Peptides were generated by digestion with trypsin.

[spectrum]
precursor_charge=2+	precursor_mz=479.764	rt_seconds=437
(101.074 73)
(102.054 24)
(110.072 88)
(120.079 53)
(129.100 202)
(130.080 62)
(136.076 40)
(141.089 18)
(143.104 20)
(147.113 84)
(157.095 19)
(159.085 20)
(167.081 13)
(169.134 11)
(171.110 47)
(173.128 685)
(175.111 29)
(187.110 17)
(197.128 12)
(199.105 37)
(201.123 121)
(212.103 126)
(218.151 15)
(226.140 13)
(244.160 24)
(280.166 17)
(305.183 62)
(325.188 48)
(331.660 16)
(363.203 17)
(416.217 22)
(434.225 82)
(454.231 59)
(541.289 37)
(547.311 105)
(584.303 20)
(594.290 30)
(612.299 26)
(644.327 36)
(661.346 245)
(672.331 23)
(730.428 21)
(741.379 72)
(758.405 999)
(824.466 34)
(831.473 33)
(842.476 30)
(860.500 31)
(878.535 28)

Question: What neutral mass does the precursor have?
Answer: M = (m/z − 1.00728) × 2 = 957.513 Da.

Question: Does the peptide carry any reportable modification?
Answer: No, none to report.

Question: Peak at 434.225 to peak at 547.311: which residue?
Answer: The gap is 113.086, which matches leucine or isoleucine (L/I), residue mass 113.084.

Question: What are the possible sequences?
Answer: {"TVPNIESAK": "high"}

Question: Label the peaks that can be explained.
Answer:
147.113 → y1+
218.151 → y2+
305.183 → y3+
434.225 → y4+
547.311 → y5+
758.405 → y7+
201.123 → b2+
741.379 → b7+
416.217 → y4-H2O+
644.327 → y6-NH3+
280.166 → b3-H2O+
173.128 → a2+
169.134 → internal VP-CO
197.128 → internal VP
212.103 → internal PN
325.188 → internal PNI
454.231 → internal PNIE
612.299 → internal PNIESA
102.054 → imm. E

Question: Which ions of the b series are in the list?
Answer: b2 and b7.

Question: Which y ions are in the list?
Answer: y1, y2, y3, y4, y5 and y7.